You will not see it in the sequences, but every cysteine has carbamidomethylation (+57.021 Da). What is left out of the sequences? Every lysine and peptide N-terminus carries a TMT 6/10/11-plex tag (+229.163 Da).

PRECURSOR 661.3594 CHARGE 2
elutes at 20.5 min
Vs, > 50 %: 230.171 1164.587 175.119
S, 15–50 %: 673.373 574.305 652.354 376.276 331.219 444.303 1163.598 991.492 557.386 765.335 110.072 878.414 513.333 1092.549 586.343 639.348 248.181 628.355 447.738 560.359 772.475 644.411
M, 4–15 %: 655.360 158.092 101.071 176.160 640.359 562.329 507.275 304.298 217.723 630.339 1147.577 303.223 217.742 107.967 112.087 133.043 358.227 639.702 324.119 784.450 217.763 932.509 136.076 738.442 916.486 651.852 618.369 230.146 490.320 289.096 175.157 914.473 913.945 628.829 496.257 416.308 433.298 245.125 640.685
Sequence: TLISQCQSR
Estimated confidence: 0.99
PTMs: only the fixed ones
Molecular formula: C51[13C]4H97N16[15N]O18S
Monoisotopic mass: 1320.7023 Da
Backbone bonds with an ion: 7 of 8
Protein match: Dedicator of cytokinesis protein 4 (Dock4, A0A8I5ZNR8)
Position in protein: 1494-1502
Neutral mass: 1320.704 Da
Order not fixed by the main ion series: Q7-S8
What each peak is: 101.071 Imm-Q, 112.087 Imm-R-17, 133.043 Imm-C(cam), 158.092 y1-17, 175.119 y1, 230.171 tag ion, 245.125 y2-17, 303.223 a1, 331.219 b1, 416.308 a2, 444.303 b2, 496.257 y8(2+), 557.386 b3, 644.411 b4, 652.354 precursor-18(2+), 765.335 y6, 772.475 b5, 878.414 y7, 932.509 b6, 991.492 y8, 1147.577 b8

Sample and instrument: Species: Rattus norvegicus. Sample conditions: material: adenohypophysis; multiplexed conditions: negative control and GnRH (gonadorelin) treated. Proteins were cut into peptides with trypsin. The fragmentation method was HCD, and the measurements were made on Q Exactive HF.